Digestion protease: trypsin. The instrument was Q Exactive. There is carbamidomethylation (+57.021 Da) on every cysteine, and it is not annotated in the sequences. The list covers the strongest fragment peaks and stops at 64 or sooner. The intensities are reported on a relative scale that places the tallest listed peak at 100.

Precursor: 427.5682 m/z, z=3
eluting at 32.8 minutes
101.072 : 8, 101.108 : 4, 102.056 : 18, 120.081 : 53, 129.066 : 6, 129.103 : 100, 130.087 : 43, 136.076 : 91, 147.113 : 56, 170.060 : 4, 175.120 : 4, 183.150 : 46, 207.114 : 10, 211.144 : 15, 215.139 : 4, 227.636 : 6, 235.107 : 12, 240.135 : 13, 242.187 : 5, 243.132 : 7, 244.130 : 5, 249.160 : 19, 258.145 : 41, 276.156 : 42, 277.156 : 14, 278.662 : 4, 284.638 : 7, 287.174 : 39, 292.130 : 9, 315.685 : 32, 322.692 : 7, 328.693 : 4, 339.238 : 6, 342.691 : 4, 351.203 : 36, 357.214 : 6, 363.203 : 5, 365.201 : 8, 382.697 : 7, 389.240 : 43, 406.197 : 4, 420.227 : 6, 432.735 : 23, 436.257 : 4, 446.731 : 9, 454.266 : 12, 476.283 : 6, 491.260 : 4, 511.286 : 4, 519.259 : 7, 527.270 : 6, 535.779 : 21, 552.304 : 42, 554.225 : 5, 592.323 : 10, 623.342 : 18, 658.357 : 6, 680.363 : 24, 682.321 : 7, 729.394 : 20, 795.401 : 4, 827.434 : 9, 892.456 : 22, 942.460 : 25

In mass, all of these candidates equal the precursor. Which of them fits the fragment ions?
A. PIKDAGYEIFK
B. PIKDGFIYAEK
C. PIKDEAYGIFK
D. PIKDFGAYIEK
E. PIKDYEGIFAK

D. Matches (b and y ions) = 9 for A, 13 for B, 9 for C, 19 for D and 9 for E.

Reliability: 0.99
Annotation:
- y1, 147.113
- y2, 276.156
- y3, 389.240
- y4, 552.304
- y5, 623.342
- y6, 680.363
- y7, 827.434
- y8, 942.460
- y9²⁺, 535.779
- y10²⁺, 592.323
- b2, 211.144
- b3, 339.238
- b4, 454.266
- b4²⁺, 227.636
- b6, 658.357
- b7, 729.394
- b7²⁺, 365.201
- b8, 892.456
- b8²⁺, 446.731
- y1-H2O, 129.103
- y1-NH3, 130.087
- y2-H2O, 258.145
- y9-NH3²⁺, 527.270
- b4-H2O, 436.257
- a2, 183.150
- internal-GA-CO, 101.072
- internal-GA, 129.066
- internal-AY-CO, 207.114
- internal-IE-CO, 215.139
- internal-AY, 235.107
- internal-IK, 242.187
- internal-IE, 243.132
- internal-KD, 244.130
- internal-YI-CO, 249.160
- internal-YI, 277.156
- internal-GAY, 292.130
- internal-IKD, 357.214
- internal-YIE, 406.197
- imm(K), 101.108
- imm(E), 102.056
- imm(F), 120.081
- imm(Y), 136.076